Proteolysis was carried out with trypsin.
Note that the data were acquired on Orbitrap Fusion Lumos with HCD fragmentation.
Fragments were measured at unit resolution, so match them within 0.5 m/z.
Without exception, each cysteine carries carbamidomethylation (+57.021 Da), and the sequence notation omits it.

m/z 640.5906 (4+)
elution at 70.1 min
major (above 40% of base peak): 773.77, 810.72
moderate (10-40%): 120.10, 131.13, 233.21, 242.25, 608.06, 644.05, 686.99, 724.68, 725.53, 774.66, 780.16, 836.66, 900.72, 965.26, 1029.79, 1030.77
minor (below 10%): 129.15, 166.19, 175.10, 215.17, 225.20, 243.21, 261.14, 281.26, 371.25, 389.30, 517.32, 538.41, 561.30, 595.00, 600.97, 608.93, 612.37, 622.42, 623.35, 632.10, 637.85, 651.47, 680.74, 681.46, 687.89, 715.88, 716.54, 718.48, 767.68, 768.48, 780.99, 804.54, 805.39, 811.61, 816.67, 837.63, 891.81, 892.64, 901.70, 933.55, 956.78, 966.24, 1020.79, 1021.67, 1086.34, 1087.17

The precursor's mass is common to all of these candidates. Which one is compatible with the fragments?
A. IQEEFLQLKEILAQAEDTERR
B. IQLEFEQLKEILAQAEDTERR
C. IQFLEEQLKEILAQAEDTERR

Result: C, IQFLEEQLKEILAQAEDTERR. The b and y ion matches total 19 for A, 17 for B and 22 for C.

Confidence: secure, 99%
Matched peaks: 175.10 [y1], 561.30 [y4], 595.00 [y10++], 651.47 [y11++], 715.88 [y12++], 780.16 [y13++], 836.66 [y14++], 900.72 [y15++], 965.26 [y16++], 644.05 [y16+++], 1029.79 [y17++], 1086.34 [y18++], 724.68 [y18+++], 773.77 [y19+++], 242.25 [b2], 389.30 [b3], 225.20 [b2-NH3], 371.25 [b3-H2O], 120.10 [imm F]